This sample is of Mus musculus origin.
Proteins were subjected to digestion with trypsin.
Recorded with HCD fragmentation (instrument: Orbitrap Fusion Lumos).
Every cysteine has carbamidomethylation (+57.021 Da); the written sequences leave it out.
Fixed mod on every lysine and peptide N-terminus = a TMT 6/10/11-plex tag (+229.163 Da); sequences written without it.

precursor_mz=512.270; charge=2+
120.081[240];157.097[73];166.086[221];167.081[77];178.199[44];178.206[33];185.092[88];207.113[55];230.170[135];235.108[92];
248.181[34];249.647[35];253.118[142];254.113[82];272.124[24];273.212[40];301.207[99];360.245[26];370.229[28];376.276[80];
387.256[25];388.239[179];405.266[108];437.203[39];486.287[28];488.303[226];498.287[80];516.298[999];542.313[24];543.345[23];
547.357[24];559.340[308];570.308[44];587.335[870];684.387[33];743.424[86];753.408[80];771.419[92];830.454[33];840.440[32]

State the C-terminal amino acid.
That is phenylalanine (F).

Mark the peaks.
120.081 imm(F), 157.097 internal PS-CO, 166.086 y1, 167.081 internal PS-H2O, 185.092 internal PS, 230.170 tag ion, 235.108 y2-H2O, 253.118 y2, 254.113 internal PSS-H2O, 272.124 internal PSS, 273.212 a1, 301.207 b1, 360.245 a2, 370.229 b2-H2O, 388.239 b2, 437.203 y4, 488.303 a3, 498.287 b3-H2O, 516.298 b3, 559.340 a4, 570.308 b4-NH3, 587.335 b4, 684.387 b5, 743.424 a6, 753.408 b6-H2O, 771.419 b6, 840.440 b7-H2O

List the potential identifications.
ASQAPSSF (0.99)

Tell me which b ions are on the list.
b1, b2, b3, b4, b5 and b6.